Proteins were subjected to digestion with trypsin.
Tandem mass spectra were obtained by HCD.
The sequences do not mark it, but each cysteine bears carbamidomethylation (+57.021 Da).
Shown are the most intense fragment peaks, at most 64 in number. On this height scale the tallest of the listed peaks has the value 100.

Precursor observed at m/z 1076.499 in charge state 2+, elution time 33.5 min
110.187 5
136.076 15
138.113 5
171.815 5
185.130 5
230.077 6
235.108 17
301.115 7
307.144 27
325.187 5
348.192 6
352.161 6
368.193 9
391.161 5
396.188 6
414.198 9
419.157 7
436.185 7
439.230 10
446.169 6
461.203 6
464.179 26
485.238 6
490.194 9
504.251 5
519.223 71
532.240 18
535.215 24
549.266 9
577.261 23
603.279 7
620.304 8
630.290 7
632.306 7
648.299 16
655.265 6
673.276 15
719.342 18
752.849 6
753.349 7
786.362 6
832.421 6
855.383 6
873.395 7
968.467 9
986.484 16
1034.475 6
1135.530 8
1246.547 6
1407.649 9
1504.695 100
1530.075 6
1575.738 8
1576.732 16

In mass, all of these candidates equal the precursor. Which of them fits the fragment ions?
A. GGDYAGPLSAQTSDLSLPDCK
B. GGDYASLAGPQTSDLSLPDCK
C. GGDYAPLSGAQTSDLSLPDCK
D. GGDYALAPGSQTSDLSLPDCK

The answer is D. The b and y ion matches total 9 for A, 9 for B, 9 for C and 15 for D.

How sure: 99%
Ion assignments:
307.14: y2
519.22: y4
632.31: y5
719.34: y6
832.42: y7
1034.48: y9
1135.53: y10
1407.65: y13
1504.70: y14
752.85: y14++
1575.74: y15
230.08: b3
464.18: b5
577.26: b6
648.30: b7
1246.55: y11-NH3
446.17: b5-H2O
630.29: b7-H2O
436.19: a5
549.27: a6
620.30: a7
185.13: internal-AL
235.11: internal-YA
348.19: internal-YAL
136.08: immonium Y
753.35: y14++ 13C